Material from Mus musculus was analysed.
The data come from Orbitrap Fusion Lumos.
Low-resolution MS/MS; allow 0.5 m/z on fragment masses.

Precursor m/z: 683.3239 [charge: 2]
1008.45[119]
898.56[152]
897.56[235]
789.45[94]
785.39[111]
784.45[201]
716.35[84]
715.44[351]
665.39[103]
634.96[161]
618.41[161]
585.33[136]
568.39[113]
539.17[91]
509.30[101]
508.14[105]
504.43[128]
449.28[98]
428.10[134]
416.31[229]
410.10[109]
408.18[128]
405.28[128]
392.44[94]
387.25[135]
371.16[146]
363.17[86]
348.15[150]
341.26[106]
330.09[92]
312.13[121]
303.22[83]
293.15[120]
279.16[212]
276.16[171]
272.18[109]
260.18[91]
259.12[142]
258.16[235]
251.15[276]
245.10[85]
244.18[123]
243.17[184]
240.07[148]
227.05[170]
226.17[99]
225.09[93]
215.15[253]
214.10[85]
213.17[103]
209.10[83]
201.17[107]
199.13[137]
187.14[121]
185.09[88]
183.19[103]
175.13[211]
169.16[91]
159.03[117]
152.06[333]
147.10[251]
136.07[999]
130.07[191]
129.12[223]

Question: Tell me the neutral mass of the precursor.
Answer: That works out to 1364.633 Da: (m/z − 1.00728) × 2.

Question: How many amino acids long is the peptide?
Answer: The peptide is 11 residues long.

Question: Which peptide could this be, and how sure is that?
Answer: LEQLS[+79.9663]PSDLQR (confidence 99%)

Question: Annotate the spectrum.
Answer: 175.13 y(1), 215.15 a(2), 225.09 b(2)-18, 243.17 b(2), 303.22 y(2), 371.16 b(3), 416.31 y(3), 618.41 y(5), 715.44 y(6), 716.35 y(6) 13C, 784.45 y(7)-98, 785.39 y(7)-98 13C, 897.56 y(8)-98, 898.56 y(8)-98 13C